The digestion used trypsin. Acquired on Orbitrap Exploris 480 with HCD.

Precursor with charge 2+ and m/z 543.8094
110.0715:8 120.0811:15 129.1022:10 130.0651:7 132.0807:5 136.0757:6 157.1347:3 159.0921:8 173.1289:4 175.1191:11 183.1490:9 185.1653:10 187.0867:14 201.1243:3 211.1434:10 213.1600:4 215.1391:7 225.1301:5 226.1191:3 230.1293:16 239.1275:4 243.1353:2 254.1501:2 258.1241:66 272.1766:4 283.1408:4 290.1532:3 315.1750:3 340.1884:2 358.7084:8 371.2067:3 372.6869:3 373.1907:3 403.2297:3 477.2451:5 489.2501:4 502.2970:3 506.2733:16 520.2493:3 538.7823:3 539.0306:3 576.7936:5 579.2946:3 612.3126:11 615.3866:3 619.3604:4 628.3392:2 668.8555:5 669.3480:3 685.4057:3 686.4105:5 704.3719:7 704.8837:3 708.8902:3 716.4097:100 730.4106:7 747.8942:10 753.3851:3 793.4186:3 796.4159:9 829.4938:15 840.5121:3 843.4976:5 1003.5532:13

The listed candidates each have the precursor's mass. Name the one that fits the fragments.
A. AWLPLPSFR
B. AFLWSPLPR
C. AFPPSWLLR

Candidate A: AWLPLPSFR. Matched b and y ions: 8 for A, 2 for B and 1 for C.

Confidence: near certain, 99%
Ions assigned:
| m/z | ion |
|---|---|
| 175.1191 | y1 |
| 506.2733 | y4 |
| 619.3604 | y5 |
| 716.4097 | y6 |
| 358.7084 | y6^2+ |
| 829.4938 | y7 |
| 258.1241 | b2 |
| 371.2067 | b3 |
| 489.2501 | y4-17 |
| 230.1293 | a2 |
| 183.1490 | int LP-28 |
| 211.1434 | int LP |
| 120.0811 | imm. F |
| 159.0921 | imm. W |